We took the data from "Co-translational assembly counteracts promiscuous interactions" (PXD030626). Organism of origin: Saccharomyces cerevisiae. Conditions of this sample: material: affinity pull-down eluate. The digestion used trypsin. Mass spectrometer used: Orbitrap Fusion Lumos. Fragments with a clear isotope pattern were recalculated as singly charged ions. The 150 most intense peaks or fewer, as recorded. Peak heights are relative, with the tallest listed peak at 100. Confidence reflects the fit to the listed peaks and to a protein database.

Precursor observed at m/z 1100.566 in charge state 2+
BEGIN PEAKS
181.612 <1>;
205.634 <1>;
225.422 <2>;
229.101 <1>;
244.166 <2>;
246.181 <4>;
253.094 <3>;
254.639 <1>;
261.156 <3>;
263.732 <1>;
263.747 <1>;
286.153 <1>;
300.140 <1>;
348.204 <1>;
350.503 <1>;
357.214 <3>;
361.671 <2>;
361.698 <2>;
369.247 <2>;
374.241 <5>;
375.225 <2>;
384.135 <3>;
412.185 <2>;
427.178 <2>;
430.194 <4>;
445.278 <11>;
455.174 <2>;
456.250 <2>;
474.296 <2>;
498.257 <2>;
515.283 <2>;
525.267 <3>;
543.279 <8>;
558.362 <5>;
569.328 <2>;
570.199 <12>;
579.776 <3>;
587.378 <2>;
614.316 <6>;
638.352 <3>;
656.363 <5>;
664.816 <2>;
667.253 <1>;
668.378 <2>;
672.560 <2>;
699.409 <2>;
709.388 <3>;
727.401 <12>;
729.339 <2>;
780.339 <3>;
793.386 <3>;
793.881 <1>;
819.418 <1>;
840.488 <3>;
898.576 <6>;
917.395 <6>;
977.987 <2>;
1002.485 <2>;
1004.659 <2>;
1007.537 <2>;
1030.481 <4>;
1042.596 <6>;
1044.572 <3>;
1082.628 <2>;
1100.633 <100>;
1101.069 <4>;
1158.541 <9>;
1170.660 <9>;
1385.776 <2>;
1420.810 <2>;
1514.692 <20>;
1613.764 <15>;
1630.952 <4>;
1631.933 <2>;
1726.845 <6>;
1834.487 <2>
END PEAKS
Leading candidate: ADMHDPLHIGAPMAGVIVEVK
Match confidence: 99%
PTMs: none; Formula: C97H158N26O28S2; Monoisotopic mass: 2199.1180 Da; Matched intensity: 36%; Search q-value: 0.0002; From protein: Pyruvate carboxylase 1 (PYC1, P11154); Location: 1095-1115; Order not fixed by the main ion series: A1-D2, M3-H4, G10-A11, P12-A14, V20-K21
Ion assignments: int. PM 229.101 | y2+ 246.181 | int. HD 253.094 | int. APM 300.140 | int. PLH 348.204 | y3-H2O+ 357.214 | y3+ 375.225 | int. DMH 384.135 | a4+ 427.178 | b4+ 455.174 | y4+ 474.296 | b5+ 570.199 | b11++ 579.776 | y5+ 587.378 | b6+ 667.253 | b14++ 729.339 | b7+ 780.339 | b8+ 917.395 | b19++ 977.987 | a9+ 1002.485 | y19++ 1007.537 | b9+ 1030.481 | y10+ 1042.596 | b11+ 1158.541 | y12+ 1170.660 | y14+ 1420.810 | b15+ 1514.692 | b16+ 1613.764 | y16+ 1630.952 | b17+ 1726.845